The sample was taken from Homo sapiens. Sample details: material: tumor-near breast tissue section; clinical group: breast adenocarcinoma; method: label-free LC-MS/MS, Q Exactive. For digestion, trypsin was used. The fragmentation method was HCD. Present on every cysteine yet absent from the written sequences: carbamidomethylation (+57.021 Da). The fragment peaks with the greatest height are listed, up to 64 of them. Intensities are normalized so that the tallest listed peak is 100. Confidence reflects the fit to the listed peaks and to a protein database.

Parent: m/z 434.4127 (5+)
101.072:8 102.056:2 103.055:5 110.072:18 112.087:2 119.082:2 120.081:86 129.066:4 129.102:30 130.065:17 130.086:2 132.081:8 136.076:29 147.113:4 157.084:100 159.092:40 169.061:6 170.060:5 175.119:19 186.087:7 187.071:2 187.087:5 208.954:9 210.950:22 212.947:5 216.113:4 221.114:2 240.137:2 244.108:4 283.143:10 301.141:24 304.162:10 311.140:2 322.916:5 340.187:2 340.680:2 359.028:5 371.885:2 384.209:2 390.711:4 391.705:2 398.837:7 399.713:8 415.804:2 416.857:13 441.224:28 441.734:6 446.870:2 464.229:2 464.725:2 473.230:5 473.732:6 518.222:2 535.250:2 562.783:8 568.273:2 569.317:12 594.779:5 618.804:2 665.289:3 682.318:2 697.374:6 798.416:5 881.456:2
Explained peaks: [(175.119, "y1"), (304.162, "y2"), (441.224, "y3"), (221.114, "y3 2+"), (569.317, "y4"), (697.374, "y5"), (798.416, "y6"), (399.713, "y6 2+"), (473.230, "y7 2+"), (594.779, "y9 2+"), (311.140, "b2"), (568.273, "b4"), (682.318, "b5"), (340.187, "y5-H2O 2+"), (340.680, "y5-NH3 2+"), (390.711, "y6-H2O 2+"), (881.456, "y7-CH4SO"), (464.229, "y7-H2O 2+"), (464.725, "y7-NH3 2+"), (562.783, "y9-CH4SO 2+"), (665.289, "b5-NH3"), (283.143, "a2"), (186.087, "int(GQ)"), (216.113, "int(GW-CO)"), (244.108, "int(GW)"), (535.250, "int(YKEN)"), (101.072, "immonium Q"), (102.056, "immonium E"), (110.072, "immonium H"), (112.087, "immonium R-NH3"), (120.081, "immonium F"), (136.076, "immonium Y"), (159.092, "immonium W"), (473.732, "y7 2+ 13C")]
Match: FYKENLGQGWM[+15.9949]TQKHER
Probability correct: 99%
Elemental formula: C96H142N28O28S
Calculated mass: 2167.0269 Da
Mass error: +0.1 ppm
Share of listed intensity explained: 54%
Backbone bonds with an ion: 11 of 16
Taxon: Homo sapiens
Neutral mass: 2167.027 Da